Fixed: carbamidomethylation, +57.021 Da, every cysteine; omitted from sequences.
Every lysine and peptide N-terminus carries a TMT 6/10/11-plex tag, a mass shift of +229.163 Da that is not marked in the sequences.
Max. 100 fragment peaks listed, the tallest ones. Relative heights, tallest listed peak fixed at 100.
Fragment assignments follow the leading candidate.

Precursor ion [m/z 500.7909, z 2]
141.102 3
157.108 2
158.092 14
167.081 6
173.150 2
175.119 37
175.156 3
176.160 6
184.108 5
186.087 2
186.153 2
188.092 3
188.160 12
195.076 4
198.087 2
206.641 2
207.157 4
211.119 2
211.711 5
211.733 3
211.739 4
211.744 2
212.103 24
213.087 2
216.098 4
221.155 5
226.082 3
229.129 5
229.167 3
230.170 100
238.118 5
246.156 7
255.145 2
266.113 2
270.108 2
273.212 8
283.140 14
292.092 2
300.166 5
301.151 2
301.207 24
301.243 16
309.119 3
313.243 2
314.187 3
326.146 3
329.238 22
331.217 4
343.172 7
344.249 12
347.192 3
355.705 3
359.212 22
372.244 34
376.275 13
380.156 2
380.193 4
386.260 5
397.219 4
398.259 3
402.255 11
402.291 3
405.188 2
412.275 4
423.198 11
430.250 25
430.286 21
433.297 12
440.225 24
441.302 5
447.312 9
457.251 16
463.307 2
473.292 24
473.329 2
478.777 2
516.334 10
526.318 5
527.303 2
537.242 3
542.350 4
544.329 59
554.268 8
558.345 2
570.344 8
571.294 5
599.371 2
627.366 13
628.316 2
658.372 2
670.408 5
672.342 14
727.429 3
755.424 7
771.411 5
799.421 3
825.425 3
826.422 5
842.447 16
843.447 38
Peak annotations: y1-H2O 157.108, y1-NH3 158.092, y1 175.119, y4^2 229.129, cleaved tag 230.170, y2 246.156, int PNA 283.140, a1 301.243, int NPN 326.146, b1 329.238, y3-NH3 343.172, a2 402.291, b2-H2O 412.275, b2 430.286, y4-NH3 440.225, y4 457.251, a3 516.334, b3-H2O 526.318, b3-NH3 527.303, b3 544.329, y5-NH3 554.268, y5 571.294, y6 672.342, a5 727.429, b5 755.424
Top hit: VTNPNAR
Estimated confidence: fairly confident, 95%
Other contenders: none
Modifications: only the fixed ones
Chemical formula: C39[13C]4H74N13[15N]O13
Calculated monoisotopic mass: 999.5664 Da
Precursor error: +0.8 ppm
Intensity explained: 45%
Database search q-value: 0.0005
From protein: Large ribosomal subunit protein eL32 (Rpl32, P62911)
Location: 122-128
Species: Mus musculus
Precursor neutral mass: 999.567 Da
Stretches of unproven order: P4-N5

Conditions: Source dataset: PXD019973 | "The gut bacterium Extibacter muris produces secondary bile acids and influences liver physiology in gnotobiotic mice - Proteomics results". The sample comes from Mus musculus. Conditions of this sample: material: liver. Proteolysis was carried out with trypsin. The spectra were recorded on Q Exactive HF.